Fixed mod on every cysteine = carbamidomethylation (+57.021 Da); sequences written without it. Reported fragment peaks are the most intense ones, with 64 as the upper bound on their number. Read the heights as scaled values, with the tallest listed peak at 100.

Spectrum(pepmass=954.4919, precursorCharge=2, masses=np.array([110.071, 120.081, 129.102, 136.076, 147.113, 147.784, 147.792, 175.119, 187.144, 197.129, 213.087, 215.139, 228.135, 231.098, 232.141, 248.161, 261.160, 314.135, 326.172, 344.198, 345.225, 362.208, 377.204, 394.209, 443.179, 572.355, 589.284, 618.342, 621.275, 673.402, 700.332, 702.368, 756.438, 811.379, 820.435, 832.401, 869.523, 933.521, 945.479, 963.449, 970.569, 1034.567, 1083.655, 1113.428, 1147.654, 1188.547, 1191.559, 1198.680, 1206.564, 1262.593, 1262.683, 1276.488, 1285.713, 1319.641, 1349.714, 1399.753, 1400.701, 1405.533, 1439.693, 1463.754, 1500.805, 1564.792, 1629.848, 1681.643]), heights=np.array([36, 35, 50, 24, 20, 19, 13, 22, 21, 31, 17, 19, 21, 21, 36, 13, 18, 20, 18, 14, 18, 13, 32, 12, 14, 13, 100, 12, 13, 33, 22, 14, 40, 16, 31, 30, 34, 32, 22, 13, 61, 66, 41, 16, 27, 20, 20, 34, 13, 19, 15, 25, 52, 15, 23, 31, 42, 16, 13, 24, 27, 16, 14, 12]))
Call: ITETNSDLTLM[Oxidation]TNLLGR
Match probability: 99%
Modifications: oxidation on M11; Chemical formula: C79H138N22O30S; Share of listed intensity explained: 49%; Order taken from the database: I1-T2, N13-L14
Explained peaks: y1 175.12 | a2 187.14 | b2-H2O 197.13 | b2 215.14 | y2 232.14 | b3-H2O 326.17 | y3 345.23 | y5 572.36 | y6 673.40 | y7-CH4SO 756.44 | y7 820.44 | y8-CH4SO 869.52 | y8 933.52 | parent-H2O 2+ 945.48 | y9-CH4SO 970.57 | y9 1034.57 | y10-CH4SO 1083.66 | y10 1147.65 | y11-CH4SO 1198.68 | y11 1262.68 | y12-CH4SO 1285.71 | y12 1349.71 | y13-CH4SO 1399.75 | y13 1463.75 | y14-CH4SO 1500.81 | y14 1564.79 | y15-CH4SO 1629.85

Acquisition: The sample was taken from Borreliella burgdorferi.